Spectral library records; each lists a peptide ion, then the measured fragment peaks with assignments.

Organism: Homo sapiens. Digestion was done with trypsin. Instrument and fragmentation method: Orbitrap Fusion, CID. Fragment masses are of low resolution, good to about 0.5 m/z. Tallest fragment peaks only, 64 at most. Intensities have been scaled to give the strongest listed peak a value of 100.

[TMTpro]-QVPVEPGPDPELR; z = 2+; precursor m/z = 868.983
288.3(17%) "y2+", 405.3(4%) "a1+", 433.3(29%) "b1+", 494.8(4%)
497.4(27%) "y4-NH3+", 498.3(4%) "y4-NH3+ iso1", 504.4(7%) "a2+", 514.3(100%) "y4+"
515.3(12%), 516.2(3%), 525.4(31%), 532.4(41%) "b2+"
533.4(5%) "b2+ iso1", 535.2(4%), 544.4(6%), 568.4(7%)
609.6(18%), 692.2(5%), 695.1(4%), 703.4(4%)
726.5(5%) "y6+", 728.6(10%) "b4+", 735.6(4%), 743.0(4%)
760.0(8%), 816.4(4%), 847.0(6%), 851.2(6%)
852.1(3%), 856.2(5%), 857.5(45%) "b5+", 858.6(6%) "b5+ iso1"
859.8(4%), 860.5(12%), 880.5(29%) "y8+", 881.5(8%) "y8+ iso1"
931.5(7%), 1009.5(4%) "y9+", 1019.6(6%), 1046.3(17%)
1049.6(12%), 1050.7(4%), 1055.4(5%), 1087.6(8%)
1205.7(47%) "y11+", 1206.7(21%), 1207.7(4%), 1217.7(9%)
1218.6(4%), 1222.8(7%), 1223.8(76%) "b9+", 1224.7(22%) "b9+ iso1"
1304.8(11%) "y12+", 1305.8(4%) "y12+ iso1", 1388.8(11%), 1389.8(3%)
1449.8(6%) "b11+", 1556.8(19%), 1557.9(10%), 1577.9(8%)
1578.9(5%), 1580.9(7%), 1581.9(5%), 1583.0(10%)
Chance of being right: 99%